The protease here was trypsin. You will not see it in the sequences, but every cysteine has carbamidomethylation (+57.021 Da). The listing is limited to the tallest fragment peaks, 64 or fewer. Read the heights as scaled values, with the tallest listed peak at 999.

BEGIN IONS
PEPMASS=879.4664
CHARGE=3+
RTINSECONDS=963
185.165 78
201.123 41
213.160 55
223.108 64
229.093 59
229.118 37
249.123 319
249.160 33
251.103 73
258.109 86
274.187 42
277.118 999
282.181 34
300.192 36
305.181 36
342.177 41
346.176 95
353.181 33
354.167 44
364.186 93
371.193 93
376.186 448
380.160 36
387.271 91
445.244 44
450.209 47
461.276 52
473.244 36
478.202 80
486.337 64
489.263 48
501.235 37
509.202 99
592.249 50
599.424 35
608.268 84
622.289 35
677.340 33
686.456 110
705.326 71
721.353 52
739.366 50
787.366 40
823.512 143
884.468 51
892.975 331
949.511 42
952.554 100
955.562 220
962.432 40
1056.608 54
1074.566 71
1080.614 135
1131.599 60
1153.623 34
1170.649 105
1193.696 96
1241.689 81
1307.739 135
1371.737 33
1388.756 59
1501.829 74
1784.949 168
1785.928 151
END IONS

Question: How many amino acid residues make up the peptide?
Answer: Its length is 23 residues.

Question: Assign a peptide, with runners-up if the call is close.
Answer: FEVISYIPGEGHNLQEHSIVLVR
Match confidence: secure, 99%

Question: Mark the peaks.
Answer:
mz,ion
185.165,VI-CO internal
201.123,IS internal
213.160,VI internal
223.108,SY-CO internal
229.118,EV internal
249.123,a(2)
251.103,SY internal
274.187,y(2)
277.118,b(2)
282.181,VIS-H2O internal
300.192,VIS internal
346.176,ISY-H2O internal
364.186,ISY internal
376.186,b(3)
387.271,y(3)
461.276,a(4)
478.202,PGEGH internal
486.337,y(4)
489.263,b(4)
592.249,PGEGHN internal
599.424,y(5)
686.456,y(6)
721.353,b(6)-H2O
739.366,b(6)
823.512,y(7)
884.468,y(16)-NH3^2
892.975,y(16)^2
949.511,b(8)
952.554,y(8)
1074.566,y(19)^2
1080.614,y(9)
1193.696,y(10)
1307.739,y(11)
1501.829,y(13)
1784.949,y(16)
Likely also present: QELFANTPLANAALGTK (2+), giving b(2) 258.109, y(3) 305.181, b(3) 371.193, y(10) 955.562, y(11) 1056.608, y(12) 1170.649, y(13) 1241.689, y(14) 1388.756